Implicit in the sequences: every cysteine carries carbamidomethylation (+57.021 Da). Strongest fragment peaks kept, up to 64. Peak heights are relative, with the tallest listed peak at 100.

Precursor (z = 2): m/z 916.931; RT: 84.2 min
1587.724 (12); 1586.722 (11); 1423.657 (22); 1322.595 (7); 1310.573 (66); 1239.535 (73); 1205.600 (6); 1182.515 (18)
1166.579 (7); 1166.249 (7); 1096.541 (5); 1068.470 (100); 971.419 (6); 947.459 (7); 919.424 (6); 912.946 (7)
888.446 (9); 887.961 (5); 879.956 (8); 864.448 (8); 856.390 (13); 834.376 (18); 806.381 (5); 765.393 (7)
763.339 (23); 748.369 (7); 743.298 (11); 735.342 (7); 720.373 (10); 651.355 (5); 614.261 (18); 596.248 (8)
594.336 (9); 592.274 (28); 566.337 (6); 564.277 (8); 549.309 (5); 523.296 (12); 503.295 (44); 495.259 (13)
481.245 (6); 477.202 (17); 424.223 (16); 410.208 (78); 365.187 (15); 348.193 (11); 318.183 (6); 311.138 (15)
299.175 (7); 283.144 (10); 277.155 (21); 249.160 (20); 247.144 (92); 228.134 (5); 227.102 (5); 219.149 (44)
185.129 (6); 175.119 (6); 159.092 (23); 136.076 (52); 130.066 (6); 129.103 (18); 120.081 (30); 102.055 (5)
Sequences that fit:
* VFYLAGNPDIEHPETM 99%
Mods: none; Molecular formula: C83H121N19O26S; Monoisotopic mass: 1831.8451 Da; Measured neutral mass: 1831.847 Da; Termini: one end was not made by the enzyme; Residues whose order the peaks leave open: V1-F2, P13-M16
Assigned peaks: imm E (102.06), imm F (120.08), imm Y (136.08), int(LA) (185.13), a2 (219.15), int(PE) (227.10), b2 (247.14), int(YL-CO) (249.16), int(YL) (277.16), int(FY-CO) (283.14), int(FY) (311.14), int(YLA) (348.19), b3 (410.21), int(FYL) (424.22), y4 (477.20), int(FYLA) (495.26), b4 (523.30), a5 (566.34), int(PDIEH) (592.27), b5 (594.34), y5-H2O (596.25), y5 (614.26), b6 (651.36), y6 (743.30), b7-NH3 (748.37), b7 (765.39), y7 (856.39), y8 (971.42), y9 (1068.47), y10 (1182.52), y11 (1239.54), y12 (1310.57), y13 (1423.66), y14 (1586.72), y14 isotope (1587.72)

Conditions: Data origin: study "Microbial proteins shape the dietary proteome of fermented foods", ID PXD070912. Enzymatic digestion was performed using trypsin. Fragmentation: HCD; instrument: Orbitrap Exploris 480.